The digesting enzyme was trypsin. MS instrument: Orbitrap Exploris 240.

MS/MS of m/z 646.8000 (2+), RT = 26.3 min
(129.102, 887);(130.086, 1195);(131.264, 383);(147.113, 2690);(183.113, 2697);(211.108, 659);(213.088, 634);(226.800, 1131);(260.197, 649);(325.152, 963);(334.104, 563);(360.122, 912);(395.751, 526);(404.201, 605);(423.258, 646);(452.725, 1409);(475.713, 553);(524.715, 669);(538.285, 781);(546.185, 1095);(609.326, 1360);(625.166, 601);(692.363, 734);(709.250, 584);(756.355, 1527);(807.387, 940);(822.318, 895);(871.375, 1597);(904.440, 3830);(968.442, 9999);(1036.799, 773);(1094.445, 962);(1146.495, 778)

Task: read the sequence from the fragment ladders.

Precursor m/z 646.8000 at 2+ works out to 1291.585 Da neutral mass.

Take water plus a proton (19.018) as the start and read the y series from the C-terminus:
y1 147.113: +128.095 = K
y2 260.197: +113.084 = L/I
y3 423.258: +163.061 = Y
y4 538.285: +115.027 = D
y5 609.326: +71.041 = A
y6 756.355: +147.029 = M(+15.99)
y8 968.442: +212.087 = a gap that may be D + P (this step gives no order)
MH+ minus the last y ion: 324.15 = a gap (residues unknown)

Reading from the N-terminal end, the b series starts at a proton (1.007):
b? 211.108: +210.101 = a gap (residues unknown)
b? 325.152: +114.044 = N

These steps get as far as <210.101>N<212.087>M(+15.99)ADYLK, leaving the gaps open. Leu and Ile weigh the same, so both are written L.

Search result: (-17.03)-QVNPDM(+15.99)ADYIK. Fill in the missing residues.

210.101 = (-17.03)-QV (calculated 210.100)
212.087 = PD (calculated 212.080)
Peptide mass: 1291.575 Da (calculated).

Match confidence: 99%
Annotation: 129.102: y1-H2O+; 130.086: y1-NH3+; 147.113: y1+; 183.113: a2+; 211.108: b2+; 213.088: int PD; 260.197: y2+; 325.152: b3+; 360.122: int PDM(+15.99); 423.258: y3+; 475.713: y8-H2O++; 538.285: y4+; 546.185: int PDM(+15.99)AD; 609.326: y5+; 692.363: y6-CH4SO+; 709.250: int PDM(+15.99)ADY; 756.355: y6+; 807.387: y7-CH4SO+; 904.440: y8-CH4SO+; 968.442: y8+